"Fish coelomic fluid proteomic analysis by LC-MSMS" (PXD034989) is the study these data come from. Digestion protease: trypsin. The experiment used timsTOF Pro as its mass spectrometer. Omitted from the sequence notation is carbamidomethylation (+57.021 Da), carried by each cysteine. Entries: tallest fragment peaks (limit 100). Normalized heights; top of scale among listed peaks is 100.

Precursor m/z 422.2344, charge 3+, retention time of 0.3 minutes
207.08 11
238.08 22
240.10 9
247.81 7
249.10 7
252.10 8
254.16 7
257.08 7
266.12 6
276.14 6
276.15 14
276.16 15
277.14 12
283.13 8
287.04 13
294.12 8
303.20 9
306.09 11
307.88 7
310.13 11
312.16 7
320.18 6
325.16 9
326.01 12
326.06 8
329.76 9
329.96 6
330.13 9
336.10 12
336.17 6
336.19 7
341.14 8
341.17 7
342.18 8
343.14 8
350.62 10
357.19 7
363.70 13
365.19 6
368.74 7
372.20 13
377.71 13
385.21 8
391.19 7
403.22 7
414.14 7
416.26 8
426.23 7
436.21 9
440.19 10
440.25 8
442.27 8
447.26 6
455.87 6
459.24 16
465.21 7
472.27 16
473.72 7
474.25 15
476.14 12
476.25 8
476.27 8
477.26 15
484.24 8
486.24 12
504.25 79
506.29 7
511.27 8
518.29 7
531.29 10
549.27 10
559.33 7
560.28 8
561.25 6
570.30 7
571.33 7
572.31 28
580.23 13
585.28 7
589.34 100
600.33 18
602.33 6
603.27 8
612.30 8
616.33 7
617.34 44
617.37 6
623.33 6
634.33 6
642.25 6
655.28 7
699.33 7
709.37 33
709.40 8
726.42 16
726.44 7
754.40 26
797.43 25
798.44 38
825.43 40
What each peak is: 303.20: y3 +GVK, 440.25: y4 +H, 254.16: b2 +RP, 504.25: b4 +YS, 617.34: b5 +I, 754.40: b6 +H, 377.71: b6++, 825.43: b7 +A, 486.24: b4-H2O, 589.34: a5
Shortlist:
1. RPYSIHAHGVK - confident, 99%
Modified residues: none | Calculated mass: 1263.6836 Da | Precursor mass error: -1.8 ppm | Matched intensity: 28% | Cleavages seen: 6 of 10 | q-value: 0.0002 | Order taken from the database: R1-P2, Y3-S4, G9-K11